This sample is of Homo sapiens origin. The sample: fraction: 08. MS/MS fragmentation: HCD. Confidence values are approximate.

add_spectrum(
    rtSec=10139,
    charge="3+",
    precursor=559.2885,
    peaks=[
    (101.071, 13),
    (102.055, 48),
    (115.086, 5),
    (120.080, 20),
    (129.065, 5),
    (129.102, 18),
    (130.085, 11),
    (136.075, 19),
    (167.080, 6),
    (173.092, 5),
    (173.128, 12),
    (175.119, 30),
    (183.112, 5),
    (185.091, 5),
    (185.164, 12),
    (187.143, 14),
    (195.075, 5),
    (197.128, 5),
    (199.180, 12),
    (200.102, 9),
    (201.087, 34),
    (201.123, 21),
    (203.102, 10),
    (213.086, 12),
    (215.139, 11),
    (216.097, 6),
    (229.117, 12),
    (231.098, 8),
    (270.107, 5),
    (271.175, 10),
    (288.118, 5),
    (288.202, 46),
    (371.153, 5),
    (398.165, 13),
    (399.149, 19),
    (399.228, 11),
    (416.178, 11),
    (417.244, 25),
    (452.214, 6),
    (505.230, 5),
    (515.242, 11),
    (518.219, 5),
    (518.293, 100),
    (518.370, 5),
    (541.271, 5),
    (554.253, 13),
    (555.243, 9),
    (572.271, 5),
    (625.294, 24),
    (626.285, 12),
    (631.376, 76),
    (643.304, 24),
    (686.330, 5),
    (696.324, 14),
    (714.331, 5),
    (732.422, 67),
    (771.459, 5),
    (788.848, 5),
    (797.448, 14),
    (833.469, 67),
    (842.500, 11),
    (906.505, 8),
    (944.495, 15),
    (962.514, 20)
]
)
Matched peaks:
- y1 +R, 175.119
- y2 +L, 288.202
- y3 +E, 417.244
- y4 +T, 518.293
- y5 +L, 631.376
- y6 +T, 732.422
- y7 +T, 833.469
- y8 +E, 962.514
- b2 +QS, 216.097
- b4 +AE, 416.178
- b5 +V, 515.242
- b6 +G, 572.271
- b7 +A, 643.304
- b8 +A, 714.331
- y2-NH3, 271.175
- y3-H2O, 399.228
- y8-H2O, 944.495
- b3-NH3, 270.107
- b4-H2O, 398.165
- b4-NH3, 399.149
- b6-H2O, 554.253
- b6-NH3, 555.243
- b7-H2O, 625.294
- b7-NH3, 626.285
- b8-H2O, 696.324
- a1, 101.071
- int(GA), 129.065
- int(AE-CO), 173.092
- int(TT-H2O), 185.091
- int(TL-CO), 187.143
- int(TL-H2O), 197.128
- int(GAA), 200.102
- int(AE), 201.087
- int(EV-CO), 201.123
- int(TT), 203.102
- int(ET-H2O), 213.086
- int(TL), 215.139
- int(EV), 229.117
- int(ET), 231.098
- int(SAE), 288.118
- imm. E, 102.055
Call: QSAEVGAAETTLTELR (confidence 0.99)
Elemental formula: C69H118N20O28 | Error: +0.7 ppm | Bond coverage: 13 of 15 | Source protein: Keratin, type I cytoskeletal 18 (KRT18, P05783) | Position in protein: 285-300 | Organism: Homo sapiens | Neutral mass: 1674.844 Da